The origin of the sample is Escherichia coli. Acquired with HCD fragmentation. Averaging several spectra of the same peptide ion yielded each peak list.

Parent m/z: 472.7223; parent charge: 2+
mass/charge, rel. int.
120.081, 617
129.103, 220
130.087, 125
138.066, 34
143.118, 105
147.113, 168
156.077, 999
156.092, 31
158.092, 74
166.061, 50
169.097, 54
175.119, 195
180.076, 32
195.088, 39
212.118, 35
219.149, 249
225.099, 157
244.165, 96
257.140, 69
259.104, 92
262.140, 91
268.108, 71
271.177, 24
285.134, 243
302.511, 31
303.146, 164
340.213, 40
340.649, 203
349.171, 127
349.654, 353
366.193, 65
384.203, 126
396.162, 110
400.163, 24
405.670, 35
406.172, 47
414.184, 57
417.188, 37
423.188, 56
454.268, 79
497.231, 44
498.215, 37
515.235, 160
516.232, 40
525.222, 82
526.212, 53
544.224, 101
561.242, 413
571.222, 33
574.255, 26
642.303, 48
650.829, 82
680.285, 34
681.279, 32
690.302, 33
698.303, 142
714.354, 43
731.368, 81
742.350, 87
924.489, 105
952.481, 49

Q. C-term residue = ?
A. It is histidine (H).

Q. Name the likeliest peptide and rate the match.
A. VFHSGNFH, 0.99

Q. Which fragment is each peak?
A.
y(1): 156.08
y(2): 303.15
y(3): 417.19
y(5): 561.24
y(6): 698.30
y(6)++: 349.65
y(7)++: 423.19
b(3): 384.20
b(6): 642.30
y(1)-H2O: 138.07
y(2)-H2O: 285.13
y(3)-NH3: 400.16
y(6)-H2O: 680.29
y(6)-NH3: 681.28
y(6)-H2O++: 340.65
y(7)-H2O++: 414.18
b(3)-H2O: 366.19
a(2): 219.15
HS internal: 225.10
SGN internal: 259.10
HSGN internal: 396.16
SGNF internal: 406.17
Imm-F: 120.08